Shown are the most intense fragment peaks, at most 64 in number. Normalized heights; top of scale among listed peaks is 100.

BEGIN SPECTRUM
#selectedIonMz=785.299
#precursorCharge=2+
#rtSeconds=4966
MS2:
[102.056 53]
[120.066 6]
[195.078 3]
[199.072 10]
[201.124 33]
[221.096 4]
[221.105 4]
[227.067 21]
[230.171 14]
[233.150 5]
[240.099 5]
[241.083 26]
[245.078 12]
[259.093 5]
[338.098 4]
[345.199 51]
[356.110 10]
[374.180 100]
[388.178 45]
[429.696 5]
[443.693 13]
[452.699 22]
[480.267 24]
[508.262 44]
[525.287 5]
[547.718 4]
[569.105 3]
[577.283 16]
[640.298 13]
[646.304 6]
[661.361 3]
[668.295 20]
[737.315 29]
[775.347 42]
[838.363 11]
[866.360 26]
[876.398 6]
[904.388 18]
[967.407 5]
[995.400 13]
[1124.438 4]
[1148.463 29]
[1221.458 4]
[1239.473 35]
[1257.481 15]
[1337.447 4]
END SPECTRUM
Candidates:
  [+229.1629]-DYC[+57.0215]S[+79.9663]EEEDIT (confident)
Elemental formula: C58[13C]4H94N12[15N]O30PS | Share of listed intensity explained: 41% | Backbone bonds with an ion: 5 of 9 | Source protein: Uncharacterized protein C1orf21 homolog (Q8K207) | Residues: 112-121 | Order taken from the database: S4-D8
Peak labels: y1-H2O 102.056; b1 345.199; b2 508.262; b8-H3PO4 1239.473; b4-H3PO4 737.315; b5-H3PO4 866.360; a2 480.267; b3 668.295; cleaved tag 230.171; b6-H3PO4 995.400; a3 640.298; y1 120.066; y2 233.150; b7-H3PO4 1124.438; b8 1337.447

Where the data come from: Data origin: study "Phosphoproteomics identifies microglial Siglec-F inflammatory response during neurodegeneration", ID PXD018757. The origin of the sample is Mus musculus. Urea lysis, trypsin digestion, TMT 6/10-plex labelling, pTyr IP plus IMAC, pSer/pThr motif IP, high-pH fractionation, Fe-NTA; nanoLC-MS/MS on Q Exactive Plus/HF-X Orbitrap, HCD. Sample conditions: method: TMT labelled, phosphopeptide enrichment, LC-MS/MS. The proteins underwent trypsin digestion. Fragmentation technique: HCD.